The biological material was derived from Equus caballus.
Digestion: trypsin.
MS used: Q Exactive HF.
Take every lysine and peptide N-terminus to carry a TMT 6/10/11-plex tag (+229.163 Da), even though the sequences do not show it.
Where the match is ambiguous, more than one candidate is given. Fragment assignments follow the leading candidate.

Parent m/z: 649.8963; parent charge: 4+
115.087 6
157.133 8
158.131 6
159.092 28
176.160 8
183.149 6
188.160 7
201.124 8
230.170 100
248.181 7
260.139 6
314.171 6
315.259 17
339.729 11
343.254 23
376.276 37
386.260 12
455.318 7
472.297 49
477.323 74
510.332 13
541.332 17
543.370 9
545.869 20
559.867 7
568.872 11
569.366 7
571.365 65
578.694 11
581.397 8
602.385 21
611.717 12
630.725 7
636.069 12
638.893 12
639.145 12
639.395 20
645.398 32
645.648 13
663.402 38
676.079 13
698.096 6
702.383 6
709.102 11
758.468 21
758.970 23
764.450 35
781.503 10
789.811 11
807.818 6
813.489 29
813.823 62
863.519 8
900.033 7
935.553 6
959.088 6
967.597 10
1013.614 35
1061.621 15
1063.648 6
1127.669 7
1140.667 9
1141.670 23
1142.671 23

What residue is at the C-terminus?
That is lysine (K).

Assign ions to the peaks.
[(376.276, "y1 +K"), (477.323, "y2 +T"), (663.402, "y3 +W"), (764.450, "y4 +T"), (863.519, "y5 +V"), (1061.621, "y7 +PT"), (758.468, "y9(2+) +PK"), (1013.614, "y14(2+)"), (676.079, "y14(3+)"), (709.102, "y15(3+) +V"), (1127.669, "y16(2+) +E"), (343.254, "b1 +I"), (472.297, "b2 +E"), (571.365, "b3 +V"), (781.503, "b5 +PI"), (541.332, "b8(2+) +SGR"), (578.694, "b12(3+)"), (611.717, "b13(3+) +V"), (967.597, "b14(2+) +T"), (645.398, "b14(3+)"), (900.033, "y12-NH3(2+)"), (1063.648, "b8-H2O"), (959.088, "b14-NH3(2+)"), (315.259, "a1"), (543.370, "a3"), (645.648, "p-NH3(4+)"), (201.124, "int IS"), (455.318, "int PK"), (159.092, "W immonium"), (230.170, "tag ion"), (758.970, "y9(2+) iso1")]

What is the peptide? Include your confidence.
IEVPISGRPKPTVTWTK
Confidence: very strong
Also possible: nothing close

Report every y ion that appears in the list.
y1, y2, y3, y4, y5, y7, y9, y14, y15 and y16.

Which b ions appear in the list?
b1, b2, b3, b5, b8, b12, b13 and b14.

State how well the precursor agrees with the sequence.
The calculated value is m/z 649.9003, and the resulting error is -6.1 ppm.

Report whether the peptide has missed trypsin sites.
Zero missed sites.